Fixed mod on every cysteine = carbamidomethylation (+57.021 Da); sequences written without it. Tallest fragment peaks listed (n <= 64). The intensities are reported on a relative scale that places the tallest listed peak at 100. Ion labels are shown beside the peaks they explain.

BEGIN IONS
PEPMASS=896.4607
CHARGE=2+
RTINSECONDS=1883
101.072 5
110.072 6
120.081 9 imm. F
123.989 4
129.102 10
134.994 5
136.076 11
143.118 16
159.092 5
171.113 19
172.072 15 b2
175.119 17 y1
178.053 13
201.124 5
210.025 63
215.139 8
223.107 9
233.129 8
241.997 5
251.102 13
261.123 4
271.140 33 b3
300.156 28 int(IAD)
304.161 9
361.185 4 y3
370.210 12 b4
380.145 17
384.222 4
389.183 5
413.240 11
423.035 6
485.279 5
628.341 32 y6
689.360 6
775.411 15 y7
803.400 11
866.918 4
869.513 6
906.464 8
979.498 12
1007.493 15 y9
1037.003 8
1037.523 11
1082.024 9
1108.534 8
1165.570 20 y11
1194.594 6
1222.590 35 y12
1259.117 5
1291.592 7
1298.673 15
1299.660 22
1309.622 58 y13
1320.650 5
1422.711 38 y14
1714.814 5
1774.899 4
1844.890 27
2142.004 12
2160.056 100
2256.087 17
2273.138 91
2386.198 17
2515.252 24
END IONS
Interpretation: GNVVLSGGTTMFPGIADR [0.99]
Modifications: none
Share of listed intensity explained: 32%
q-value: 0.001
Termini: one end was not made by the enzyme

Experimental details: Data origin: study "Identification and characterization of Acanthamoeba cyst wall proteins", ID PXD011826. The specimen is from Acanthamoeba castellanii str. Neff. Proteolysis: trypsin.